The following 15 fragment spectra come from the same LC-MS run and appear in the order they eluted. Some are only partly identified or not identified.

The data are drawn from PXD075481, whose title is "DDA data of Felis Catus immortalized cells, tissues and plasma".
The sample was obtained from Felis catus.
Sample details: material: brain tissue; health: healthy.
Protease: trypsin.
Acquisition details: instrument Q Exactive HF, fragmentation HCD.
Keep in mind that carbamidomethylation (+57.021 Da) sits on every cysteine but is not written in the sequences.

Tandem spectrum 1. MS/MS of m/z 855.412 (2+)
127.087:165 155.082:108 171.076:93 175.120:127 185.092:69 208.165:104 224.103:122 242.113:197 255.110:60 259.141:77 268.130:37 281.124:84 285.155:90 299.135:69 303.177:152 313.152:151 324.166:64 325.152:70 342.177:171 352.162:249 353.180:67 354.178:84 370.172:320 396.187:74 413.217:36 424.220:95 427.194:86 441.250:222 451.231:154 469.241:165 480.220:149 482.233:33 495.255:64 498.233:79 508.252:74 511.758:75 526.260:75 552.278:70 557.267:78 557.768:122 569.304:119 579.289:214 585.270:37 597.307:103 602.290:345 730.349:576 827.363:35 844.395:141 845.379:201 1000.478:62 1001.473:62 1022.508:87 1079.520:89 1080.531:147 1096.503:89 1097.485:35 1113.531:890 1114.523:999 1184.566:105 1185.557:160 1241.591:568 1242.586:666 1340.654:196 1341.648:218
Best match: GPSGAVGAP(+15.99)GVNGAP(+15.99)GEAGR
How sure: fair
Observed mass: 1708.809 Da
Fragment matches:
* 127.09 = a2
* 155.08 = b2
* 171.08 = internal P(+15.99)G
* 175.12 = y1
* 185.09 = internal PS
* 224.10 = b3-H2O
* 242.11 = b3
* 281.12 = b4-H2O
* 285.16 = internal GAVG
* 299.14 = b4
* 303.18 = y3
* 313.15 = internal PSGA
* 342.18 = a5
* 352.16 = b5-H2O
* 370.17 = b5
* 451.23 = b6-H2O
* 469.24 = b6
* 508.25 = b7-H2O
* 526.26 = b7
* 557.27 = y12++
* 569.30 = a8
* 579.29 = b8-H2O
* 585.27 = y6-NH3
* 597.31 = b8
* 602.29 = y6
* 730.35 = y8
* 827.36 = y9-NH3
* 844.40 = y9
* 1000.48 = y11
* 1001.47 = y11 iso1
* 1096.50 = y12-NH3
* 1113.53 = y12
* 1184.57 = y13
* 1241.59 = y14
* 1242.59 = y14 iso1
* 1340.65 = y15
* 1341.65 = y15 iso1

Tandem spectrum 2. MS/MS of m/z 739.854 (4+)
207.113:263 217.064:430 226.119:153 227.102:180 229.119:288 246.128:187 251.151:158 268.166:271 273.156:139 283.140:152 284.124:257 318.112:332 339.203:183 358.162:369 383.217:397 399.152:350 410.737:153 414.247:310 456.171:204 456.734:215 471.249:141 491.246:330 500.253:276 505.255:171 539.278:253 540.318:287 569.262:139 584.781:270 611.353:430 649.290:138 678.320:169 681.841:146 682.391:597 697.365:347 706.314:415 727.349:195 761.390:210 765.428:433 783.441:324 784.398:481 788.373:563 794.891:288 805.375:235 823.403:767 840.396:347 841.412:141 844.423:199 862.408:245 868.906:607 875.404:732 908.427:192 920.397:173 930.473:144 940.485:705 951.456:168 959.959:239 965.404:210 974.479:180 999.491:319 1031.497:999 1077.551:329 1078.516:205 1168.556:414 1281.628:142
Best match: ASGKPVAATM(+15.99)CIGPEGDLHGISPGECAVR via the M+3 peak
How sure: good
Monoisotopic mass: 2952.3892 Da
Cleavages seen: 8 of 28
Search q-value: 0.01
Observed mass: 2955.387 Da (M+3 peak)
Fragment matches:
* 268.17 = internal PVA
* 273.16 = internal SGK
* 284.12 = internal GPE
* 339.20 = internal PVAA
* 383.22 = b9-H2O++
* 399.15 = internal PEGD
* 456.73 = b10-H2O++
* 505.26 = y4
* 540.32 = b6
* 611.35 = b7
* 682.39 = b8
* 765.43 = b9-H2O
* 783.44 = b9
* 788.37 = y7
* 805.38 = y23+++
* 875.40 = y8
* 930.47 = b10
* 1031.50 = b21-NH3++

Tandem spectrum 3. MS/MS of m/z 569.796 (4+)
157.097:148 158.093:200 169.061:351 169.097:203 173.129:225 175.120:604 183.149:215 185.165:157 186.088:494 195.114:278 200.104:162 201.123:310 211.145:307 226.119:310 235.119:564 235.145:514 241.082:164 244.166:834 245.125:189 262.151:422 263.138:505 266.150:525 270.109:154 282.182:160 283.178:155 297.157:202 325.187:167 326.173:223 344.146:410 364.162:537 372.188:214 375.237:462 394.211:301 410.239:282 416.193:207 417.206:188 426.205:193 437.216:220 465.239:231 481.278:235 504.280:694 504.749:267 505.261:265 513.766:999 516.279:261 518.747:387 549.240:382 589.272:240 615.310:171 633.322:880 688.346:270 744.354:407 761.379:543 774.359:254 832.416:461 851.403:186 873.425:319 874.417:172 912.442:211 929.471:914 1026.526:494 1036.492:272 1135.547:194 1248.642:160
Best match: GQPHEPQVYVLPPAQEELSR via the M+2 peak
How sure: firm
Monoisotopic mass: 2273.1440 Da
Cleavages seen: 15 of 19
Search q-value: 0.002
Observed mass: 2275.155 Da (M+2 peak)
Fragment matches:
* 158.09 = a2
* 169.06 = b2-NH3
* 169.10 = internal PA
* 173.13 = internal LS-CO
* 175.12 = y1
* 183.15 = internal LP-CO
* 186.09 = b2
* 195.11 = internal PP
* 200.10 = internal AQ
* 201.12 = internal LS
* 211.15 = internal LP
* 226.12 = internal QP
* 235.12 = internal PH
* 235.15 = internal VY-CO
* 245.13 = y2-NH3
* 262.15 = y2
* 263.14 = internal VY
* 266.15 = internal PPA
* 297.16 = internal PAQ
* 325.19 = internal PQV
* 364.16 = internal PHE
* 372.19 = y6-H2O++
* 375.24 = y3
* 394.21 = internal PPAQ
* 437.22 = b8++
* 465.24 = y8++
* 504.28 = y4
* 513.77 = y9++
* 518.75 = b9++
* 549.24 = b5
* 589.27 = internal PHEPQ
* 615.31 = y5-H2O
* 633.32 = y5
* 688.35 = internal PHEPQV
* 744.35 = y6-NH3
* 761.38 = y6
* 774.36 = b7
* 832.42 = y7
* 873.43 = b8
* 912.44 = y8-NH3
* 929.47 = y8
* 1026.53 = y9
* 1036.49 = b9
* 1135.55 = b10
* 1248.64 = b11

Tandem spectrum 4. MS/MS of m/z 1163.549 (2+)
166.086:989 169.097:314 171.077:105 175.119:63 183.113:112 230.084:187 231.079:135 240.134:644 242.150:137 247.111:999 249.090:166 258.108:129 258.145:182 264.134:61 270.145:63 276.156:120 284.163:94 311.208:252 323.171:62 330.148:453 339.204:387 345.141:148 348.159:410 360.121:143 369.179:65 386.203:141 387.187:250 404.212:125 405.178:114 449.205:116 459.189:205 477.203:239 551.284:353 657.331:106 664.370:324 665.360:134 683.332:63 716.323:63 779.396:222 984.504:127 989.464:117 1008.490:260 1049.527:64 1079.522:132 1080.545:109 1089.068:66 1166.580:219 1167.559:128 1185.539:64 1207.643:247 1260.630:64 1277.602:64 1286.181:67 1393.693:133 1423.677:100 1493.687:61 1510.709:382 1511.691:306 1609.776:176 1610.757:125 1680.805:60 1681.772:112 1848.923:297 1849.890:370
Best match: VM(+15.99)TEPAAVSEQSATQDLFQEK via the M+1 peak
How sure: firm
Monoisotopic mass: 2324.0842 Da
Cleavages seen: 15 of 20
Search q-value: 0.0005
Observed mass: 2325.083 Da (M+1 peak)
Fragment matches:
* 169.10 = internal PA
* 183.11 = b2-CH4SO
* 231.08 = internal M(+15.99)T-H2O
* 240.13 = internal PAA
* 242.15 = internal AAV
* 247.11 = b2
* 249.09 = internal M(+15.99)T
* 258.11 = internal EQ
* 258.15 = y2-H2O
* 276.16 = y2
* 284.16 = b3-CH4SO
* 330.15 = b3-H2O
* 339.20 = internal PAAV
* 345.14 = internal SEQ
* 348.16 = b3
* 369.18 = internal EPAA
* 386.20 = y3-H2O
* 387.19 = y3-NH3
* 404.21 = y3
* 405.18 = internal FQE
* 449.21 = a4
* 459.19 = b4-H2O
* 477.20 = b4
* 551.28 = y4
* 664.37 = y5
* 716.32 = b7
* 779.40 = y6
* 989.46 = y18++
* 1008.49 = y8
* 1079.52 = y9
* 1166.58 = y10
* 1277.60 = y11-NH3
* 1423.68 = y12
* 1493.69 = y13-NH3
* 1510.71 = y13
* 1609.78 = y14
* 1680.81 = y15
* 1848.92 = y17

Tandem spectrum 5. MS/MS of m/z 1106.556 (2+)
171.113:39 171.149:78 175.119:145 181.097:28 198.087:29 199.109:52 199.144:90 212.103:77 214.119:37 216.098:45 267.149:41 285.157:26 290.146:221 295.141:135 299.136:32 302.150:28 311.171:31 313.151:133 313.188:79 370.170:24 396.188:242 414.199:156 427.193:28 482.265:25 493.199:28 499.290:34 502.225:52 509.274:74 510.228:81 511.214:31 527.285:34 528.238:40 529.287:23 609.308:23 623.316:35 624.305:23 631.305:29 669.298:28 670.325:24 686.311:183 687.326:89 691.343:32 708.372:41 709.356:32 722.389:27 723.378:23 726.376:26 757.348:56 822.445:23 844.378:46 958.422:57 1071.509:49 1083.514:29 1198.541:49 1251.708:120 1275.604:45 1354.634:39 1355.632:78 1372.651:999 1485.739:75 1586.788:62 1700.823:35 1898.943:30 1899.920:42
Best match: VVNPTNTIPGFLNSAPSPDDR via the M+1 peak
How sure: firm
Monoisotopic mass: 2210.0968 Da
Cleavages seen: 15 of 20
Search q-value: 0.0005
Observed mass: 2211.097 Da (M+1 peak)
Fragment matches:
* 171.11 = internal PT-CO
* 171.15 = a2
* 175.12 = y1
* 181.10 = internal PT-H2O
* 198.09 = internal TN-H2O
* 199.11 = internal PT
* 199.14 = b2
* 212.10 = internal NP
* 214.12 = internal VN
* 216.10 = internal TN
* 290.15 = y2
* 295.14 = internal NPT-H2O
* 302.15 = internal PGF
* 311.17 = internal VNP
* 313.15 = internal NPT
* 313.19 = b3
* 370.17 = internal NSAP
* 414.20 = internal PTNT
* 427.19 = internal NPTN
* 502.23 = y4
* 527.29 = internal PTNTI
* 686.31 = y6
* 708.37 = b7-H2O
* 709.36 = b7-NH3
* 726.38 = b7
* 757.35 = y7
* 822.45 = b8-NH3
* 844.38 = y8
* 958.42 = y9
* 1071.51 = y10
* 1275.60 = y12
* 1354.63 = y13-H2O
* 1355.63 = y13-NH3
* 1372.65 = y13
* 1485.74 = y14
* 1586.79 = y15
* 1700.82 = y16
* 1898.94 = y18

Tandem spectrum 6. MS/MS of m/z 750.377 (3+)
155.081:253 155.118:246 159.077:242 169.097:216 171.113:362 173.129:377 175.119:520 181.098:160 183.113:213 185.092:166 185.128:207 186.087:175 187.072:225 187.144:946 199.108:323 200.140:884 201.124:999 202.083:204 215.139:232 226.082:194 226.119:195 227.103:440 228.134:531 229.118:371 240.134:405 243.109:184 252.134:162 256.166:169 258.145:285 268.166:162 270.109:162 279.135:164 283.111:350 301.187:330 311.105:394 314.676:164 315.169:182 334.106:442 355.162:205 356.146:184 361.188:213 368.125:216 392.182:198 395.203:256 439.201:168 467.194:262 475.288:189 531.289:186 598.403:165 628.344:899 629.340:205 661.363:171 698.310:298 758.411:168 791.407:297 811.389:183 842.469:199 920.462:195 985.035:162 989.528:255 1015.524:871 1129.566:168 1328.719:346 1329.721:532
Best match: DAM(+15.99)LENQTPELFEDVVRPK via the M+2 peak
How sure: fair
Also possible: DAM(+15.99)LEN(+0.98)QTPELFEDVVRPK via the M+1 peak, speculative
The 1 Da shift has two readings: isotope or deamidation.
Observed mass: 2248.109 Da (M+2 peak)
Fragment matches, assuming the first:
* 159.08 = a2
* 187.07 = b2
* 270.11 = b3-CH4SO
* 334.11 = b3
* 598.40 = y5
* 842.47 = y7
* 989.53 = y8
* 1328.72 = y11
* 1329.72 = y11 iso1

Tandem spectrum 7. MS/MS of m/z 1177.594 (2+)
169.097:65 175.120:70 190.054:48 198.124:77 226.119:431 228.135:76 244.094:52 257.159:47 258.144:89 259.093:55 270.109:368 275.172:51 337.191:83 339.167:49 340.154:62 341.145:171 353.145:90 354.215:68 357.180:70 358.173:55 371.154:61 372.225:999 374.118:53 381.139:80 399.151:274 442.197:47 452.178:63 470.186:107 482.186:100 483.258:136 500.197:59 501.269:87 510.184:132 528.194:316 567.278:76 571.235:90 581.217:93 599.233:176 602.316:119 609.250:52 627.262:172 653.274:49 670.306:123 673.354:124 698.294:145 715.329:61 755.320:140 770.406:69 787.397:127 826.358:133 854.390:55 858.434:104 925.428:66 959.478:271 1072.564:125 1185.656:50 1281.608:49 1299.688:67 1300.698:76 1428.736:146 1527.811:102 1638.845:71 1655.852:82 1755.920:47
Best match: APGDEEVQVENLITANATEPQK via the M+1 peak
How sure: firm
Monoisotopic mass: 2352.1445 Da
Cleavages seen: 19 of 21
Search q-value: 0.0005
Observed mass: 2353.173 Da (M+1 peak)
Fragment matches:
* 169.10 = b2
* 198.12 = a3
* 226.12 = b3
* 228.14 = internal VQ
* 244.09 = internal EN
* 257.16 = y2-H2O
* 258.14 = y2-NH3
* 259.09 = internal EE
* 270.11 = internal PGD
* 275.17 = y2
* 339.17 = internal EVQ-H2O
* 341.15 = b4
* 354.22 = y3-H2O
* 357.18 = internal EVQ
* 358.17 = internal TANA
* 372.23 = y3
* 374.12 = internal DEE
* 399.15 = internal PGDE
* 442.20 = a5
* 452.18 = b5-H2O
* 470.19 = b5
* 483.26 = y4-H2O
* 501.27 = y4
* 528.19 = internal PGDEE
* 571.24 = a6
* 581.22 = b6-H2O
* 599.23 = b6
* 602.32 = y5
* 627.26 = internal PGDEEV
* 670.31 = a7
* 673.35 = y6
* 698.29 = b7
* 787.40 = y7
* 826.36 = b8
* 858.43 = y8
* 925.43 = b9
* 959.48 = y9
* 1072.56 = y10
* 1185.66 = y11
* 1281.61 = b12
* 1299.69 = y12
* 1300.70 = y12 iso1
* 1428.74 = y13
* 1527.81 = y14
* 1638.85 = y15-NH3
* 1655.85 = y15

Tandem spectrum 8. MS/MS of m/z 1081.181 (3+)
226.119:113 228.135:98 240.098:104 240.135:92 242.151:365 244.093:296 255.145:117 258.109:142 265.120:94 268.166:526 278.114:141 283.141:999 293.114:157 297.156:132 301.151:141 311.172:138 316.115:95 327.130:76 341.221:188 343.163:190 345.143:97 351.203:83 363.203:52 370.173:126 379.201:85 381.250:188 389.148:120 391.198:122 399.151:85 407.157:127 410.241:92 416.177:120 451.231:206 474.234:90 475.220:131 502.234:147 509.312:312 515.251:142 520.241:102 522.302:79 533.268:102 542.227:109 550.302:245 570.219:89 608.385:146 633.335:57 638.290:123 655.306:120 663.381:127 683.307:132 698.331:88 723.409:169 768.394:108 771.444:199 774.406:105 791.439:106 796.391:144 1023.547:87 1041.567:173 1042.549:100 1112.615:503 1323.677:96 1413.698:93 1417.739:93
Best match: YEGGYLLTSEDAEQSDASPGQPAVLQVDQTA via the M+2 peak
How sure: good
Monoisotopic mass: 3238.4790 Da
Cleavages seen: 8 of 30
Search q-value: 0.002
Observed mass: 3240.521 Da (M+2 peak)
Fragment matches:
* 265.12 = a2
* 293.11 = b2
* 301.15 = y3-H2O
* 389.15 = b4-H2O
* 407.16 = b4
* 416.18 = y4-H2O
* 515.25 = y5-H2O
* 542.23 = a5
* 570.22 = b5
* 683.31 = b6
* 768.39 = a7
* 774.41 = y7
* 796.39 = b7
* 1023.55 = y10-H2O
* 1041.57 = y10
* 1323.68 = y13

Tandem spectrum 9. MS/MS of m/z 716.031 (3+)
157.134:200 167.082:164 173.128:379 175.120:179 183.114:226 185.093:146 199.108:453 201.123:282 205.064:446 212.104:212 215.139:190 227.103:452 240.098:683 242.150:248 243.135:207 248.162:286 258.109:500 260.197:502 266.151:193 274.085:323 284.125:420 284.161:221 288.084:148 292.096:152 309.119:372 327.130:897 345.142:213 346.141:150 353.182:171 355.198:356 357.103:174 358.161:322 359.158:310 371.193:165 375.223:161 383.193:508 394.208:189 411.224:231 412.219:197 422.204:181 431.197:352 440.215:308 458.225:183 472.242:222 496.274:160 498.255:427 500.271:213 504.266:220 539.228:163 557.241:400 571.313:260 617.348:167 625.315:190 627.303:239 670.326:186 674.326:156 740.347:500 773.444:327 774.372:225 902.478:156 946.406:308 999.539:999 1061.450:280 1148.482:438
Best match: EQSLPSVM(+15.99)GSIPEGVLEDIK via the M+2 peak
How sure: fair
Also possible: EQSLP(+15.99)SVMGSIPEGVLEDIK via the M+2 peak, speculative
Same sequence; the site is what is uncertain.
Observed mass: 2145.071 Da (M+2 peak)
Fragment matches, assuming the first:
* 240.10 = b2-H2O
* 258.11 = b2
* 260.20 = y2
* 266.15 = internal PSV-H2O
* 274.09 = internal M(+15.99)GS-H2O
* 284.13 = internal PEG
* 284.16 = internal PSV
* 292.10 = internal M(+15.99)GS
* 327.13 = b3-H2O
* 345.14 = b3
* 355.20 = internal GSIP
* 358.16 = internal LED
* 375.22 = y3
* 383.19 = internal PEGV
* 431.20 = internal PSVM(+15.99)
* 440.22 = b4-H2O
* 458.23 = b4
* 496.27 = internal PEGVL
* 500.27 = y9++
* 504.27 = y4
* 617.35 = y5
* 625.32 = internal PEGVLE
* 773.44 = y7
* 902.48 = y8
* 999.54 = y9

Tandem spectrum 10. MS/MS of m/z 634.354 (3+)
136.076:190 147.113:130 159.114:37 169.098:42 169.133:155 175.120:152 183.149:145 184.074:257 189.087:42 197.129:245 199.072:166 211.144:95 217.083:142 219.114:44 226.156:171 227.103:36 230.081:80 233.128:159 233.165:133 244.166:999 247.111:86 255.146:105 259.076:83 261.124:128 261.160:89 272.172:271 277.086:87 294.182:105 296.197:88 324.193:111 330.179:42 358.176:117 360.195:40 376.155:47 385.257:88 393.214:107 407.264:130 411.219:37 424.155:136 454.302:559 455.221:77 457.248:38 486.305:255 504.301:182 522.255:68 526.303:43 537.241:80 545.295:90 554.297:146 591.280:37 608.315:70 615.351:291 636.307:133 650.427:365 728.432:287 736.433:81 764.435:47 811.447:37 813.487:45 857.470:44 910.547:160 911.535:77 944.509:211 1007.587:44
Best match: LFEM(+15.99)VLGSPPYPVPLPK via the M+1 peak
How sure: firm
Monoisotopic mass: 1899.0216 Da
Cleavages seen: 10 of 16
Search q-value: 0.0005
Observed mass: 1900.040 Da (M+1 peak)
Fragment matches:
* 136.08 = imm Y
* 147.11 = y1
* 226.16 = y2-H2O
* 233.17 = a2
* 244.17 = y2
* 261.16 = b2
* 294.18 = internal PVP
* 358.18 = internal PPY
* 360.20 = internal M(+15.99)VL
* 376.16 = internal EM(+15.99)V
* 407.26 = internal PVPL
* 424.16 = internal FEM(+15.99)
* 454.30 = y4
* 457.25 = internal PYPV
* 504.30 = y9++
* 537.24 = b4
* 554.30 = internal PPYPV
* 608.32 = a5
* 636.31 = b5
* 650.43 = y6
* 811.45 = y15-H2O++
* 813.49 = y7
* 910.55 = y8
* 1007.59 = y9

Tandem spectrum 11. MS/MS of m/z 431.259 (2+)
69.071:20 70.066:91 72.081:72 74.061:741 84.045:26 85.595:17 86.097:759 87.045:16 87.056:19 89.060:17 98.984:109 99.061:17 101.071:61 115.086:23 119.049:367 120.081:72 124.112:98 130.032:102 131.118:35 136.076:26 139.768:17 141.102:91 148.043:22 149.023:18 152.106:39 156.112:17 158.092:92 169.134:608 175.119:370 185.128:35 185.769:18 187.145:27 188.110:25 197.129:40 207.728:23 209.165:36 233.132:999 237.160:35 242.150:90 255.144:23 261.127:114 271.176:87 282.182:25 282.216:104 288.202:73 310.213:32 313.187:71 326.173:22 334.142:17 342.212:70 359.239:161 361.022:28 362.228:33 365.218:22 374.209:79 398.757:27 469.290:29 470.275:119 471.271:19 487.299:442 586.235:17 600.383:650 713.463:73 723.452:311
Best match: M(+15.99)LSPKIR via the M+1 peak
How sure: good
Monoisotopic mass: 859.4950 Da
Cleavages seen: 4 of 6
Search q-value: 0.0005
Observed mass: 860.503 Da (M+1 peak)
Fragment matches:
* 70.07 = imm P
* 86.10 = imm L/I
* 158.09 = y1-NH3
* 175.12 = y1
* 197.13 = b2-CH4SO
* 233.13 = a2
* 261.13 = b2
* 271.18 = y2-NH3
* 288.20 = y2
* 313.19 = internal SPK
* 398.76 = p-CH4SO++
* 600.38 = y5
* 713.46 = y6

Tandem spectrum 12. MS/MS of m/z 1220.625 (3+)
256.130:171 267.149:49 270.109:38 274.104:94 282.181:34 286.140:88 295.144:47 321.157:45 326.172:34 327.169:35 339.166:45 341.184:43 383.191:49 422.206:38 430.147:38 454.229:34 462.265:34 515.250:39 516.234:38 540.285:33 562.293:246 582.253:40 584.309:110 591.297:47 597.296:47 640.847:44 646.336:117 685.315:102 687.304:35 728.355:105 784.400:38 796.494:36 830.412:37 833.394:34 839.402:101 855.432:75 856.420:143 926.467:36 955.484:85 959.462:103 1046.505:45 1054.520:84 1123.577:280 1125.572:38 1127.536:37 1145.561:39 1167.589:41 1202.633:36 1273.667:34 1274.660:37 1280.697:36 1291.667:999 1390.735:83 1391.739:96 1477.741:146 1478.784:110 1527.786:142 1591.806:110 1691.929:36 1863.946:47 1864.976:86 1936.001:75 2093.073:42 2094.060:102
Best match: GDIPASTTGPTAAAQIISAAGDTLSVPAPAVQHEESVK via the M+2 peak
How sure: fair
Also possible: GDIPASTTGPTAAAQ(+0.98)IISAAGDTLSVPAPAVQHEESVK via the M+1 peak, speculative
The 1 Da shift has two readings: isotope or deamidation.
Observed mass: 3658.853 Da (M+2 peak)
Fragment matches, assuming the first:
* 256.13 = internal PAS
* 274.10 = internal GDT
* 282.18 = internal IPA
* 286.14 = b3
* 326.17 = internal DIP
* 327.17 = internal GPTA
* 341.18 = internal PTAA
* 383.19 = b4
* 454.23 = b5
* 515.25 = internal PASTTG
* 562.29 = y10++
* 591.30 = y5
* 646.34 = y12++
* 728.36 = y6
* 839.40 = y7-NH3
* 856.42 = y7
* 955.48 = y8
* 1123.58 = y10
* 1273.67 = y12-H2O
* 1274.66 = y12-H2O iso1
* 1291.67 = y12
* 1390.74 = y13
* 1391.74 = y13 iso1
* 1863.95 = y18
* 2093.07 = y21
* 2094.06 = y21 iso1

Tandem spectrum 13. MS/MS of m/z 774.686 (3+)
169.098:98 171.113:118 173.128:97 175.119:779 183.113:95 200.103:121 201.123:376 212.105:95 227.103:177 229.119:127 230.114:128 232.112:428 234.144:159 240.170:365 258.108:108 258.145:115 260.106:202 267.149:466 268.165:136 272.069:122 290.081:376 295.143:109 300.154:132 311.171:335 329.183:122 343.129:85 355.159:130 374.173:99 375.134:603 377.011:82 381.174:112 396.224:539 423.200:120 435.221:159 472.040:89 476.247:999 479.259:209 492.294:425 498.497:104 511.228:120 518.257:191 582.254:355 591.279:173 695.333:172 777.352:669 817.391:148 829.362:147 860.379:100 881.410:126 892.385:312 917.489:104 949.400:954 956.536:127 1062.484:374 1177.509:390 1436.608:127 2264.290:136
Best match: ECPGIQTVCVDLGDWDATER via the M+1 peak
How sure: good
Monoisotopic mass: 2320.0100 Da
Cleavages seen: 10 of 19
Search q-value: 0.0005
Observed mass: 2321.036 Da (M+1 peak)
Fragment matches:
* 175.12 = y1
* 230.11 = y4-NH3++
* 268.17 = internal PGI
* 272.07 = b2-H2O
* 290.08 = b2
* 311.17 = internal QTV-H2O
* 329.18 = internal QTV
* 375.13 = internal CVD
* 396.22 = internal PGIQ
* 476.25 = y4
* 591.28 = y5
* 777.35 = y6
* 892.39 = y7
* 949.40 = y8
* 1062.48 = y9
* 1177.51 = y10
* 1436.61 = y12

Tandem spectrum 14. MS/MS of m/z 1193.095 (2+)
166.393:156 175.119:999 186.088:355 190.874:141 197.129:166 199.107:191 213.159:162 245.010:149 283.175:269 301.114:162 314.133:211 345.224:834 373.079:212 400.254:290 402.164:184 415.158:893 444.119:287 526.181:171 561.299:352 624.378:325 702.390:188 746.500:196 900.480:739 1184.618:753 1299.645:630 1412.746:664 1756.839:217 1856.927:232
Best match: NANDITDEVLDGLNPIETDVAR via the M+1 peak
How sure: good
Monoisotopic mass: 2383.1503 Da
Cleavages seen: 10 of 21
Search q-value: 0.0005
Observed mass: 2384.175 Da (M+1 peak)
Fragment matches:
* 175.12 = y1
* 186.09 = b2
* 213.16 = internal VL
* 301.11 = internal AND
* 345.22 = y3
* 415.16 = b4
* 561.30 = y5
* 900.48 = y8
* 1184.62 = y11
* 1299.65 = y12
* 1412.75 = y13
* 1856.93 = y17

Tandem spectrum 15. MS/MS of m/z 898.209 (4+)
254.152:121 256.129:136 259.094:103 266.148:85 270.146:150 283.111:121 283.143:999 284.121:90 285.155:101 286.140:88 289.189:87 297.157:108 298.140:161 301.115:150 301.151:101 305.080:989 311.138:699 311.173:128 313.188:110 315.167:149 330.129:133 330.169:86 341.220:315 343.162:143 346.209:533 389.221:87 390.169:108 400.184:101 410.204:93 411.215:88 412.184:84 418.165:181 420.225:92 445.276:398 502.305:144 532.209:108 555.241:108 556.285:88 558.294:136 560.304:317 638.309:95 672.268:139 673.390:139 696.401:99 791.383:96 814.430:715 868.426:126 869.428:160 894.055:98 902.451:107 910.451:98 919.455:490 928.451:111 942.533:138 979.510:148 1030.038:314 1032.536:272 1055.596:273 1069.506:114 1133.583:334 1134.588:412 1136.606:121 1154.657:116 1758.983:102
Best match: YFVSSGSVTVNADSSVQLLAEEAVTLDMLDVGAAK via the M+3 peak
How sure: fair
Also possible: YFVSSGSVTVN(+0.98)ADSSVQLLAEEAVTLDMLDVGAAK via the M+2 peak, speculative
The 1 Da shift has two readings: isotope or deamidation.
Observed mass: 3588.807 Da (M+3 peak)
Fragment matches, assuming the first:
* 283.14 = a2
* 285.16 = internal VNA
* 289.19 = y3
* 297.16 = internal TVN-H2O
* 301.12 = internal NAD
* 311.14 = b2
* 315.17 = internal TVN
* 330.13 = internal AEE
* 341.22 = internal VQL
* 343.16 = internal DVGA
* 346.21 = y4
* 400.18 = internal VNAD
* 410.20 = b3
* 445.28 = y5
* 558.29 = y11-H2O++
* 560.30 = y6
* 673.39 = y7
* 919.46 = y9
* 928.45 = b9
* 1032.54 = y10
* 1133.58 = y11
* 1134.59 = y11 iso1